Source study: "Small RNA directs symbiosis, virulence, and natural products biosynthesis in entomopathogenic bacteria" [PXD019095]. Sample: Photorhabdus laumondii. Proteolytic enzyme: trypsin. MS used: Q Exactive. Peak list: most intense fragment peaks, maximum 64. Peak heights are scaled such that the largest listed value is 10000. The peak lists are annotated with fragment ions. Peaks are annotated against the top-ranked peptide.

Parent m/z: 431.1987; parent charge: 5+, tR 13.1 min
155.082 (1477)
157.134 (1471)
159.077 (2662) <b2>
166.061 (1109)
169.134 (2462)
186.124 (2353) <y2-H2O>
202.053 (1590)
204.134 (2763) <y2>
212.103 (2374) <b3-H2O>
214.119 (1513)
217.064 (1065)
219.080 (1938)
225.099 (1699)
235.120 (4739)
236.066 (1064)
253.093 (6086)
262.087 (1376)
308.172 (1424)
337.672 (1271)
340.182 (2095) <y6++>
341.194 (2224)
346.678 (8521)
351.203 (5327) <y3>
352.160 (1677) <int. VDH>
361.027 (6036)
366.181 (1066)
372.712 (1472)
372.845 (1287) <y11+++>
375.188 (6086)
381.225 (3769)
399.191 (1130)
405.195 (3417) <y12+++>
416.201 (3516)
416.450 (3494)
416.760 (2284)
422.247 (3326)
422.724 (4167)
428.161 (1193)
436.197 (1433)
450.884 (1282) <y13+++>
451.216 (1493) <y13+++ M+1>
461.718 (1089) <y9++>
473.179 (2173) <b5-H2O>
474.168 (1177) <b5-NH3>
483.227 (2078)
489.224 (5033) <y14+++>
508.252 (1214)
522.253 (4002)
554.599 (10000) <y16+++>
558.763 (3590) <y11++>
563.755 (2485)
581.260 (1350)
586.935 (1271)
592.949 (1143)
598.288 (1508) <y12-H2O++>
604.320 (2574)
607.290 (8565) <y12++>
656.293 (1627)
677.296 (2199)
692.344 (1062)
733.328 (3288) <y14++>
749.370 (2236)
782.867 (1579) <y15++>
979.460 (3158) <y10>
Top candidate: GTAM(+15.99)NPVDHPHGGGEGRN(+0.98)FGK
Posterior probability: 90%
Also possible: GTAM(+15.99)NPVDHPHGGGEGR(+0.98)NFGK - 5%
The peaks do not settle the modification site.
PTMs: oxidation on M4 and deamidation on N18 | Monoisotopic mass: 2150.9552 Da | Bond coverage: 12 of 20 | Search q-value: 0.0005 | Protein match: Large ribosomal subunit protein uL2 (rplB, Q7MYF4) | Organism: Photorhabdus laumondii | Precursor neutral mass: 2150.957 Da | Order not shown by the fragments: G1-T2, A3-N5, G13-E15, G16-N18, G20-K21